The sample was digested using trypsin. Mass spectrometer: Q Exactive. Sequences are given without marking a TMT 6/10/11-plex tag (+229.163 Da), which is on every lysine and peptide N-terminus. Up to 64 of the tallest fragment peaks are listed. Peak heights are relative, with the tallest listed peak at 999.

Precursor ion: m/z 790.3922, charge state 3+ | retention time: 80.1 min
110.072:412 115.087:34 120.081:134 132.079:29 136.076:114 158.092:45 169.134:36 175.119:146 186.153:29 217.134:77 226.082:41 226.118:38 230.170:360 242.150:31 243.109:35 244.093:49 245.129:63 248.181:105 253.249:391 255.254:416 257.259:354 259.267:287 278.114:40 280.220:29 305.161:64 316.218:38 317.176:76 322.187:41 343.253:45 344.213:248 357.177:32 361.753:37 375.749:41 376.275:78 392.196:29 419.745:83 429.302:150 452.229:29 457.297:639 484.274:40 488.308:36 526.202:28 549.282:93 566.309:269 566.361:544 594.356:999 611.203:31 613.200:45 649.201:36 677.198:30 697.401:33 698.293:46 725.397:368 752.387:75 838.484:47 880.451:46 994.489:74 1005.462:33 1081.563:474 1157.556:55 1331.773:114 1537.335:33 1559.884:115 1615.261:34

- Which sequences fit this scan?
  1. NLHMLQDMYNQWPFFR 99%

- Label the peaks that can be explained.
  175.119 y1, 322.187 y2, 566.309 y4, 752.387 y5, 880.451 y6, 994.489 y7, 1157.556 y8, 344.213 b1, 457.297 b2, 594.356 b3, 725.397 b4, 838.484 b5, 419.745 b5++, 1081.563 b7, 158.092 y1-NH3, 305.161 y2-NH3, 452.229 y3-NH3, 549.282 y4-NH3, 316.218 a1, 429.302 a2, 566.361 a3, 697.401 a4, 217.134 int PF-CO, 242.150 int LQ, 243.109 int NQ, 244.093 int QD, 245.129 int PF, 278.114 int YN, 357.177 int LQD, 392.196 int PFF, 110.072 imm. H, 120.081 imm. F, 136.076 imm. Y, 230.170 cleaved tag

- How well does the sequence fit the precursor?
  theoretical_mz=790.3889; error=+4.2 ppm.

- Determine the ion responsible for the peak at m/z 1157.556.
  m/z 1157.556 is identified as y8, representing the last 8 residues (YNQWPFFR), charge 1+.

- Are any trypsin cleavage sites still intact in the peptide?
  None.

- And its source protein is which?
  Phosphoenolpyruvate carboxylase (P51062, Pisum sativum), residues 803 to 818 (other genes whose proteins hold it: 1).